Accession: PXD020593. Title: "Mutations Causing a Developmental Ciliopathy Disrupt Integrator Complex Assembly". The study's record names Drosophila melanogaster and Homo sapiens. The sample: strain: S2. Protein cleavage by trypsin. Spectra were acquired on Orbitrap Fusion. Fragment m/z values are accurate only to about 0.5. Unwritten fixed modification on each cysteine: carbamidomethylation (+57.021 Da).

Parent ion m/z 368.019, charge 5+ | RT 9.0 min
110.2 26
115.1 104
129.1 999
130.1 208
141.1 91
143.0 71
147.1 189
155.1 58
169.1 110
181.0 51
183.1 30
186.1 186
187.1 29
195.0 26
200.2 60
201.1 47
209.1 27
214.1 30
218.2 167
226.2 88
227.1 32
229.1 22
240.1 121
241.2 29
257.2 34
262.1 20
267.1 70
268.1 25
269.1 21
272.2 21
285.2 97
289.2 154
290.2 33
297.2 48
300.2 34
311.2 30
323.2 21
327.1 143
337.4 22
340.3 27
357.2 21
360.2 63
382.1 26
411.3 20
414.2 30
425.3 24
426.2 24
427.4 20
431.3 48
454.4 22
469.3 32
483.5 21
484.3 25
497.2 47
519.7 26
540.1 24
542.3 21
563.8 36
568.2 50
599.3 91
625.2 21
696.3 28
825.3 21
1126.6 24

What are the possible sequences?
GKVEKPKAEAAKPAAAAAK
Reliability: high, 99%
Also possible: none

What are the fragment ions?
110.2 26 ?
115.1 104 ?
129.1 999 y1-H2O
130.1 208 ?
141.1 91 ?
143.0 71 ?
147.1 189 y1
155.1 58 ?
169.1 110 b2-NH3
181.0 51 ?
183.1 30 ?
186.1 186 b2
187.1 29 ?
195.0 26 ?
200.2 60 ?
201.1 47 ?
209.1 27 ?
214.1 30 ?
218.2 167 y2
226.2 88 ?
227.1 32 ?
229.1 22 ?
240.1 121 ?
241.2 29 ?
257.2 34 a3
262.1 20 ?
267.1 70 ?
268.1 25 ?
269.1 21 ?
272.2 21 ?
285.2 97 b3
289.2 154 y3
290.2 33 ?
297.2 48 ?
300.2 34 ?
311.2 30 ?
323.2 21 ?
327.1 143 ?
337.4 22 ?
340.3 27 ?
357.2 21 ?
360.2 63 y4
382.1 26 ?
411.3 20 ?
414.2 30 ?
425.3 24 ?
426.2 24 ?
427.4 20 ?
431.3 48 y5
454.4 22 ?
469.3 32 ?
483.5 21 ?
484.3 25 ?
497.2 47 ?
519.7 26 ?
540.1 24 ?
542.3 21 b5
563.8 36 ?
568.2 50 ?
599.3 91 y7 or y13 2+
625.2 21 ?
696.3 28 ?
825.3 21 ?
1126.6 24 ?

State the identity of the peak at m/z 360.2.
m/z 360.2 represents y4, namely the last 4 residues (AAAK), charge 1+.

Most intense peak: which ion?
The ion y1-H2O gives the peak at m/z 129.1; it corresponds to the last residue (K), charge 1+ after loss of water.

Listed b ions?
b2, b3 and b5.

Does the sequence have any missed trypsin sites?
2, after K2 and K7.